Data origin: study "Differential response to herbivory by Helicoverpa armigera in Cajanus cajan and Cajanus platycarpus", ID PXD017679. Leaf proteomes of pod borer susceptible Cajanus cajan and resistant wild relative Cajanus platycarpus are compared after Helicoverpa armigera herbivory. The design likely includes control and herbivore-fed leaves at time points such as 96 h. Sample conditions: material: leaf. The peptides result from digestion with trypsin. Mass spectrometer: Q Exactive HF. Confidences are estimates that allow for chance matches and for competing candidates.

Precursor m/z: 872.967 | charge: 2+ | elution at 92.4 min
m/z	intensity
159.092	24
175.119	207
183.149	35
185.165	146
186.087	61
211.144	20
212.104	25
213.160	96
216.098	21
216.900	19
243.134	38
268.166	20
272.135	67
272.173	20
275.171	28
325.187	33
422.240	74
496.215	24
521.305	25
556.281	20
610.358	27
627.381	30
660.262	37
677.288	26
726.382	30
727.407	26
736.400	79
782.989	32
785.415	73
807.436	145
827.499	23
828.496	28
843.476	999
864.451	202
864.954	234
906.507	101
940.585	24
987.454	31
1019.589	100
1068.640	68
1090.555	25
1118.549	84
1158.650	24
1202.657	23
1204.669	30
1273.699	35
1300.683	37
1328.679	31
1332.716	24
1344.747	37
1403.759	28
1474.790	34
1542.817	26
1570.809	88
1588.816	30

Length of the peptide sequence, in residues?
14 residues long.

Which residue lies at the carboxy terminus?
Arginine, i.e. R.

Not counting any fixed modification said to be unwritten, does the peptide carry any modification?
No reportable modification.

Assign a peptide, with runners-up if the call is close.
RDEFEQLSLPILER
Chance of being right: 99%
Could also be: nothing close

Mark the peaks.
y1+ = 175.119, y5+ = 627.381, y7+ = 827.499, y8+ = 940.585, y9+ = 1068.640, y11+ = 1344.747, y13+ = 1588.816, b2+ = 272.135, b5+ = 677.288, b9+ = 1118.549, b11+ = 1328.679, b13+ = 1570.809, y5-NH3+ = 610.358, b5-NH3+ = 660.262, b8-H2O+ = 987.454, a9+ = 1090.555, a11+ = 1300.683, a13+ = 1542.817, precursor-NH3++ = 864.451, precursor-NH3++ iso1 = 864.954

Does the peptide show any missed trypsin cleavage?
1 missed, following R1.

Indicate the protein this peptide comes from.
97 kDa heat shock protein (KK1_031484, A0A151RWH6), residues 288 to 301.